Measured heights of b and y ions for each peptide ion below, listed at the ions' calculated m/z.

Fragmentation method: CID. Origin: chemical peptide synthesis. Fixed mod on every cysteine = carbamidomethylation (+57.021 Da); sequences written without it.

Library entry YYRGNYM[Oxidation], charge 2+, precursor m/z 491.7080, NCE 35
    166.053/2900 = y1+
    327.134/900 = b2+
    327.653/200 = b5++
    329.117/3501 = y2+
    409.185/1400 = b6++
    410.176/400 = y6++
    443.159/400 = y3+
    483.235/9999 = b3+
    500.181/300 = y4+
    540.257/300 = b4+
    654.299/3100 = b5+
    656.282/4299 = y5+
    817.363/6699 = b6+
    819.345/800 = y6+

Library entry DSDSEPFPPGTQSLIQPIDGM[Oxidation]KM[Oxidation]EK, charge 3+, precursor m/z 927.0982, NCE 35
    534.168/600 = b5+
    540.757/300 = y9++
    717.870/100 = y12++
    755.343/200 = y6+
    761.386/200 = y13++
    778.289/600 = b7+
    875.342/200 = b8+
    904.450/200 = y16++
    952.976/200 = y17++
    1001.503/3899 = y18++
    1075.037/200 = y19++
    1080.506/100 = y9+
    1123.563/9999 = y20++
    1179.052/200 = b22++
    1188.085/300 = y21++
    1231.601/200 = y22++

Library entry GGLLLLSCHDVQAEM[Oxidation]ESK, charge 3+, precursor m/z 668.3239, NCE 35
    228.134/800 = b3+
    234.145/200 = y2+
    341.218/1700 = b4+
    355.655/200 = y6++
    363.187/200 = y3+
    419.684/1100 = y7++
    454.302/3100 = b5+
    469.218/300 = y8++
    476.258/200 = b9++
    510.223/600 = y4+
    526.732/500 = y9++
    533.771/400 = b10++
    567.386/3000 = b6+
    583.305/3798 = b11++
    595.261/900 = y10++
    639.265/1999 = y5+
    647.335/3701 = b12++
    654.419/1300 = b7+
    675.277/100 = y11++
    682.853/400 = b13++
    710.303/4599 = y6+
    718.793/7797 = y12++
    747.375/700 = b14++
    775.335/9999 = y13++
    814.449/400 = b8+
    820.892/600 = b15++
    831.877/8300 = y14++
    838.361/3798 = y7+
    885.413/1100 = b16++
    888.419/7997 = y15++
    928.930/1400 = b17++
    937.430/300 = y8+
    944.961/300 = y16++
    951.508/200 = b9+
    1052.456/300 = y9+
    1066.535/200 = b10+
    1165.603/900 = b11+
    1293.662/200 = b12+

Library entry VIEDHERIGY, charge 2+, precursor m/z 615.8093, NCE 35
    182.081/526 = y1+
    213.160/1842 = b2+
    239.103/789 = y2+
    342.202/526 = b3+
    352.187/526 = y3+
    387.698/3684 = y6++
    440.220/6054 = b7++
    445.212/2763 = y7++
    457.229/1448 = b4+
    496.762/4736 = b8++
    508.288/5000 = y4+
    509.733/8813 = y8++
    525.272/9867 = b9++
    566.275/9999 = y9++
    594.288/3156 = b5+
    637.330/5659 = y5+
    723.331/2368 = b6+
    774.389/7236 = y6+
    879.432/2500 = b7+
    889.416/5790 = y7+
    992.516/395 = b8+
    1018.459/8944 = y8+
    1049.537/526 = b9+
    1131.543/263 = y9+

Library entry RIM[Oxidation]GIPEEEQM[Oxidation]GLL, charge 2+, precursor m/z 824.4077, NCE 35
    417.228/200 = b3+
    474.249/100 = b4+
    577.301/200 = y5+
    587.333/6098 = b5+
    673.808/1100 = b11++
    684.386/200 = b6+
    702.318/1700 = b12++
    706.344/200 = y6+
    758.860/9999 = b13++
    813.429/300 = b7+
    835.387/100 = y7+
    942.471/500 = b8+
    1061.482/6298 = y9+
    1071.514/500 = b9+
    1199.573/600 = b10+
    1231.588/300 = y11+
    1346.608/200 = b11+

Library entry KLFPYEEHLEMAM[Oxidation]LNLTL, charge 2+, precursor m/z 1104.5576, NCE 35
    389.255/300 = b3+
    573.361/100 = y5+
    649.371/100 = b5+
    720.396/200 = y6+
    744.863/300 = b12++
    778.413/500 = b6+
    791.433/300 = y7+
    818.381/800 = b13++
    874.923/1500 = b14++
    907.456/600 = b7+
    910.434/100 = y15++
    922.474/500 = y8+
    931.944/3999 = b15++
    983.968/500 = y16++
    988.486/9999 = b16++
    1039.010/7997 = b17++
    1040.510/300 = y17++
    1044.515/700 = b8+
    1051.516/400 = y9+
    1157.599/1300 = b9+
    1164.600/200 = y10+
    1286.642/1500 = b10+
    1301.659/500 = y11+
    1417.682/1500 = b11+
    1430.702/300 = y12+
    1488.719/1400 = b12+
    1635.755/600 = b13+
    1748.839/500 = b14+
    1819.860/900 = y15+

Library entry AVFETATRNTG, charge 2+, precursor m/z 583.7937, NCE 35
    291.130/465 = y3+
    447.224/1395 = b4+
    495.754/698 = b9++
    498.741/1860 = y9++
    546.278/9999 = b10++
    548.279/2093 = y5+
    619.309/1628 = b6+
    720.356/1628 = b7+
    849.406/465 = y8+
    876.457/3022 = b8+
    990.500/1395 = b9+
    996.474/465 = y9+

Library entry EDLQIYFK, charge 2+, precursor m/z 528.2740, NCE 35
    245.077/300 = b2+
    294.181/3701 = y2+
    349.697/200 = y5++
    358.161/200 = b3+
    406.239/700 = y6++
    457.245/9999 = y3+
    463.753/200 = y7++
    486.219/400 = b4+
    570.329/7402 = y4+
    599.304/400 = b5+
    698.387/1999 = y5+
    762.367/300 = b6+
    811.471/900 = y6+
    909.435/400 = b7+

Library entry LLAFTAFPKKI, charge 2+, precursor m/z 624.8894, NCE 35
    227.175/4899 = b2+
    260.197/3100 = y2+
    298.213/3300 = b3+
    316.710/100 = y5++
    388.292/1100 = y3+
    402.753/1000 = y7++
    445.281/1100 = b4+
    476.287/2199 = y8++
    485.345/9701 = y4+
    495.295/400 = b9++
    511.805/9501 = y9++
    546.329/2199 = b5+
    559.342/7099 = b10++
    568.347/8100 = y10++
    617.366/2800 = b6+
    632.413/2800 = y5+
    703.450/5200 = y6+
    764.434/3999 = b7+
    804.498/7797 = y7+
    861.487/400 = b8+
    951.566/5497 = y8+
    989.582/1600 = b9+
    1022.603/9999 = y9+
    1117.677/1100 = b10+
    1135.687/800 = y10+

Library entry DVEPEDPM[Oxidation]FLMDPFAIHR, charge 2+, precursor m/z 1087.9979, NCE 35
    312.178/200 = y2+
    425.262/300 = y3+
    496.299/300 = y4+
    570.241/100 = b5+
    685.268/900 = b6+
    697.341/200 = y11++
    740.420/9999 = y6+
    745.868/3100 = y12++
    803.381/700 = y13++
    855.447/1200 = y7+
    867.903/100 = y14++
    916.429/6801 = y15++
    929.356/100 = b8+
    980.950/600 = y16++
    986.488/1300 = y8+
    1030.484/1100 = y17++
    1076.424/200 = b9+
    1099.572/700 = y9+
    1189.508/500 = b10+
    1246.640/400 = y10+
    1320.549/500 = b11+
    1435.576/1999 = b12+
    1490.728/5200 = y12+
    1605.755/300 = y13+
    1750.734/100 = b15+
    1831.851/300 = y15+
    1863.818/200 = b16+